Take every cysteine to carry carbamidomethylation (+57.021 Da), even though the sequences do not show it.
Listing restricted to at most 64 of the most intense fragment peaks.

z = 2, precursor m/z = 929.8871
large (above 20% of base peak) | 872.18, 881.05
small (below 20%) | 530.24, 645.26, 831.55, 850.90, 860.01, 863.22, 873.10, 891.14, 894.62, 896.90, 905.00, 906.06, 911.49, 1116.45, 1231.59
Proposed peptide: (+42.01)-S(+79.97)FRDDNEEARNDLR
P(correct): 0.60
Measured neutral mass: 1857.760 Da
Peak identities: b4-H3PO4 at 530.24, b5-H3PO4 at 645.26, parent-H3PO4^2+ at 881.05

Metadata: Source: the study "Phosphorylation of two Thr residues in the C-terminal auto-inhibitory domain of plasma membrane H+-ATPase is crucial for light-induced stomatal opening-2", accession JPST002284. Organism(s): Arabidopsis thaliana. Sample details: material: guard cell protoplasts; extract: phosphopeptide enrichment (HAMMOC titania). Protease for the digest: trypsin. Mass spectrometer used: LTQ Orbitrap. Fragment masses are of low resolution, good to about 0.5 m/z.